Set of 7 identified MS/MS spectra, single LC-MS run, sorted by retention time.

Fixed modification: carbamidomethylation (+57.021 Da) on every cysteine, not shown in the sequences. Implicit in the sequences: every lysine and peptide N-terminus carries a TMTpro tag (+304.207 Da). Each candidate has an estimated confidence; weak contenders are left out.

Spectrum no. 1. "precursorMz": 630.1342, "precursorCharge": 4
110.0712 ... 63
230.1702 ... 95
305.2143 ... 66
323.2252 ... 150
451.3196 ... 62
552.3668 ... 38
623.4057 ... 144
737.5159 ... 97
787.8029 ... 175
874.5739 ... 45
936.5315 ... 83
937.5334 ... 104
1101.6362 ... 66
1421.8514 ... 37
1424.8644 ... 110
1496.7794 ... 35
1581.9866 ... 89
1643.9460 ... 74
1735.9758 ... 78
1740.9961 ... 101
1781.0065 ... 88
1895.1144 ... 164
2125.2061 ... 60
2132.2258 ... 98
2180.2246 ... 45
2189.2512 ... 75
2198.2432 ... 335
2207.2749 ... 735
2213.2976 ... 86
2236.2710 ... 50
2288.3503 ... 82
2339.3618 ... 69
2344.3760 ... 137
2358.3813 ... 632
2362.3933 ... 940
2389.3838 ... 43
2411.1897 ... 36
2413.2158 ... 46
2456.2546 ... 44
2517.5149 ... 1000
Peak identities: p+ = 2517.5149 | b9+ = 1895.1144 | y3+ = 623.4057 | b1+ = 737.5159 | b6+ = 1581.9866 | y11+ = 1781.0065 | y6+ = 936.5315 | y10+ = 1643.9460 | whole tag = 305.2143 | imm H = 110.0712 | y1+ = 451.3196 | b2+ = 874.5739 | y2+ = 552.3668
Candidate: KHSSTKPTDATK
P(correct): 90%
Close rivals: n/a

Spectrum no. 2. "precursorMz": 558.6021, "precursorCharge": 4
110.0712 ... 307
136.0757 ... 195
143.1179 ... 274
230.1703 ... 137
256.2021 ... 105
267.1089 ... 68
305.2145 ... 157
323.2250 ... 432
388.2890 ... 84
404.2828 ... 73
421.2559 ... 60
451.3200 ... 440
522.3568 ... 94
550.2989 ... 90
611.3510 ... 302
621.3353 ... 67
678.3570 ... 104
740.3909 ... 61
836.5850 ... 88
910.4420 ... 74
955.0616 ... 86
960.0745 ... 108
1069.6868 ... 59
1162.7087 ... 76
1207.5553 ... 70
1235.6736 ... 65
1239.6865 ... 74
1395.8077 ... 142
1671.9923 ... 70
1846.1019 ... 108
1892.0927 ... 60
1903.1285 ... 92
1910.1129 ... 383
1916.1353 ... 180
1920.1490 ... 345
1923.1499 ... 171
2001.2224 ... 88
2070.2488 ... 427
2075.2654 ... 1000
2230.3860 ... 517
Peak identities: y1+ = 451.3200 | whole tag = 305.2145 | y7+ = 1395.8077 | y2+ = 522.3568 | b2+ = 836.5850 | b5+ = 1162.7087 | b1+ = 404.2828 | y4+ = 1069.6868
Candidate: VKPNDKDAK
P(correct): 90%
Close rivals: n/a

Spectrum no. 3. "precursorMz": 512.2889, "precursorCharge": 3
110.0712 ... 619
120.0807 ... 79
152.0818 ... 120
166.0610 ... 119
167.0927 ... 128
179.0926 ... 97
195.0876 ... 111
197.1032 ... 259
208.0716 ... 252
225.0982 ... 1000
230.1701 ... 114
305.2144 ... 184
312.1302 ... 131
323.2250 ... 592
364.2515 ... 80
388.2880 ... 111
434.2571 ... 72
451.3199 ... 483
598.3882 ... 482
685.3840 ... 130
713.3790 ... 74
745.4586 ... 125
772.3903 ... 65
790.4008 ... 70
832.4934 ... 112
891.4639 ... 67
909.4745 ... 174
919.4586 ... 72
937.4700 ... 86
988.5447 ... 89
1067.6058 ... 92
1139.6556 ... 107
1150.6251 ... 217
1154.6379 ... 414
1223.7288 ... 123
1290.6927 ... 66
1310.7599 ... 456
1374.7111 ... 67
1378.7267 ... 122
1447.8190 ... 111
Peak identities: imm H = 110.0712 | y1+ = 451.3199 | y2+ = 598.3882 | whole tag = 305.2144 | a6+ = 909.4745 | HSS internal = 312.1302 | y3+ = 745.4586 | y4+ = 832.4934 | y6-H2O+ = 988.5447 | b6+ = 937.4700 | a1+ = 364.2515 | imm F = 120.0807 | b6-H2O+ = 919.4586 | b5+ = 790.4008 | b5-H2O+ = 772.3903
Candidate: SHSSSFFK
P(correct): 99%
Close rivals: n/a

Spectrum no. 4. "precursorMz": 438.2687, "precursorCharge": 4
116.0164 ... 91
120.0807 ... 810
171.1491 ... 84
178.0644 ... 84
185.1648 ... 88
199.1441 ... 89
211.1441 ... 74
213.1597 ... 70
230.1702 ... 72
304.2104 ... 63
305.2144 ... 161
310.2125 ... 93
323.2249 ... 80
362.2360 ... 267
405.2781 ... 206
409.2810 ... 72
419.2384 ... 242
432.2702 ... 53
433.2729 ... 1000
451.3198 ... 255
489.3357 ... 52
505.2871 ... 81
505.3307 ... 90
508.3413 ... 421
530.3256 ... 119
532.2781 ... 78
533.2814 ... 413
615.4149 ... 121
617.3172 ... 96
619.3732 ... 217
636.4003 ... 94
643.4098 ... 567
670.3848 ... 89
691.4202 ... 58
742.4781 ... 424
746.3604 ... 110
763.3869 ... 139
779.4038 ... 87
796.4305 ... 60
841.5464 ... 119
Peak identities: b2+ = 433.2729 | b4+ = 643.4098 | b5+ = 742.4781 | y2+ = 508.3413 | b1+ = 362.2360 | y1+ = 451.3198 | y3-NH3+ = 619.3732 | a2+ = 405.2781 | whole tag = 305.2144 | a4+ = 615.4149 | b3+ = 530.3256 | b6+ = 841.5464 | y3+ = 636.4003 | PLV internal = 310.2125 | VV internal = 199.1441 | LV-CO internal = 185.1648 | y4-NH3+ = 779.4038 | VV-CO internal = 171.1491 | PL internal = 211.1441 | PLVV internal = 409.2810 | LV internal = 213.1597 | y4+ = 796.4305
Candidate: GAPLVVICQGK
P(correct): 99%
Close rivals: n/a

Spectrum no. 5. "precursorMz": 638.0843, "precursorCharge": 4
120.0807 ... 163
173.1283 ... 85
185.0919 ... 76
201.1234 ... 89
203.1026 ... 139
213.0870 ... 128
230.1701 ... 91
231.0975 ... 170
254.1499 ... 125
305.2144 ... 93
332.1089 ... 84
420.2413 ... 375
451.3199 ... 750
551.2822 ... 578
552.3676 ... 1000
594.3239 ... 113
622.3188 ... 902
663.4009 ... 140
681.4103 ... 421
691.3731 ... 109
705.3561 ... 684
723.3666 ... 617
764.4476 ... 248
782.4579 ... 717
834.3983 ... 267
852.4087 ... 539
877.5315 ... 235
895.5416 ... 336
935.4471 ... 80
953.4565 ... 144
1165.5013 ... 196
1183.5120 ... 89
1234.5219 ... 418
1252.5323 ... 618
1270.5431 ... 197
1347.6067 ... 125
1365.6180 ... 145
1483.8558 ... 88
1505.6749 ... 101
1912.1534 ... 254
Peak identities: y2+ = 552.3676 | b3+ = 622.3188 | y1+ = 451.3199 | y4+ = 782.4579 | b4-H2O+ = 705.3561 | b9-H2O+ = 1252.5323 | b4+ = 723.3666 | b2+ = 551.2822 | b5+ = 852.4087 | y3+ = 681.4103 | b1+ = 420.2413 | y5+ = 895.5416 | b5-H2O+ = 834.3983 | y4-H2O+ = 764.4476 | y5-H2O+ = 877.5315 | b9+ = 1270.5431 | b8-H2O+ = 1165.5013 | TE internal = 231.0975 | b10-H2O+ = 1365.6180 | b6+ = 953.4565 | y3-H2O+ = 663.4009 | TE-CO internal = 203.1026 | TE-H2O internal = 213.0870 | a3+ = 594.3239 | whole tag = 305.2144 | SL internal = 201.1234 | b8+ = 1183.5120 | SL-CO internal = 173.1283 | TDD internal = 332.1089 | b6-H2O+ = 935.4471
Candidate: DMATETDDSLASILTETK
P(correct): 99%
Close rivals: n/a

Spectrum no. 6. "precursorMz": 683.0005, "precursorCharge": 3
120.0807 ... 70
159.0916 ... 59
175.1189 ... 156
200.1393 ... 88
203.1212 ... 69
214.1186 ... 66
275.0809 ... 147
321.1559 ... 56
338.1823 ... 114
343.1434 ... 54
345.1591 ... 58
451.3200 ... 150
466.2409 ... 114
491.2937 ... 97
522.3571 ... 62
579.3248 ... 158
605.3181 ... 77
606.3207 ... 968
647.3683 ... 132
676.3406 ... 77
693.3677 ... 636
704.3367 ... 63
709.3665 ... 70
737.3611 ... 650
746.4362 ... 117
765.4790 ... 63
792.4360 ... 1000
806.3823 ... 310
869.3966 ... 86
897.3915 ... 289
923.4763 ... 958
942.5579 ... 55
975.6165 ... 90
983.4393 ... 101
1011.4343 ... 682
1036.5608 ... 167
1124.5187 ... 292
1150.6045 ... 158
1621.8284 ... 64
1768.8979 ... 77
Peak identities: y6+ = 792.4360 | b2+ = 606.3207 | y7+ = 923.4763 | b5+ = 1011.4343 | b3+ = 737.3611 | y5+ = 693.3677 | b6+ = 1124.5187 | b4+ = 897.3915 | y8+ = 1036.5608 | y4+ = 579.3248 | y9+ = 1150.6045 | y1+ = 175.1189 | CN internal = 275.0809 | y3+ = 466.2409 | y2+ = 338.1823 | a5+ = 983.4393 | b1+ = 491.2937 | a4+ = 869.3966 | y5-NH3+ = 676.3406 | a3+ = 709.3665 | VN internal = 214.1186 | imm W = 159.0916 | MVN internal = 345.1591 | y2-NH3+ = 321.1559
Candidate: WDMCNLMVNLQYR
P(correct): 99%
Close rivals: n/a

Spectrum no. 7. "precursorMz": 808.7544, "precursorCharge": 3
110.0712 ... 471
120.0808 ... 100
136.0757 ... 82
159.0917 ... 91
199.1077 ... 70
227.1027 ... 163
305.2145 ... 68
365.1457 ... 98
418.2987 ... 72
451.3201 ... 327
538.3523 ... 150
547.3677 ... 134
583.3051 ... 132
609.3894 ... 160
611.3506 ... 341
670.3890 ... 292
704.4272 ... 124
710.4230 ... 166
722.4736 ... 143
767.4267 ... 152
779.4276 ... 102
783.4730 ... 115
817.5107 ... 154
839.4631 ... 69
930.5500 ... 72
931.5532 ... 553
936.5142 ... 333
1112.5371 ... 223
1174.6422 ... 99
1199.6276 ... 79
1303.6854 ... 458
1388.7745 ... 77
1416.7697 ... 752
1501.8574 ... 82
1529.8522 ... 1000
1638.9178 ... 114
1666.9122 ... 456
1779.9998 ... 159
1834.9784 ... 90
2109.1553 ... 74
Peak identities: y6+ = 670.3890 | b7+ = 1112.5371 | b4+ = 767.4267 | y7+ = 783.4730 | imm F = 120.0808 | y11+ = 1199.6276 | b1+ = 418.2987 | whole tag = 305.2145
Candidate: ISFDTEDLSDDVIPLADVR
P(correct): 90%
Close rivals: n/a
Probable co-eluting peptide: TLANLNPESSLFIIASK, 3+, precursor 809.48. Ions: y1+ = 451.3201 | y2+ = 538.3523 | y3+ = 609.3894 | b4+ = 704.4272 | y4+ = 722.4736 | b5+ = 817.5107 | b6+ = 931.5532

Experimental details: Origin (species): Rattus norvegicus. Recorded for this sample: material: hippocampus; time: young adult (8 weeks old at start); tmt mix: ethanol gavage and water gavage rats; fraction: 16. Digestion enzyme: trypsin. Run on Q Exactive HF.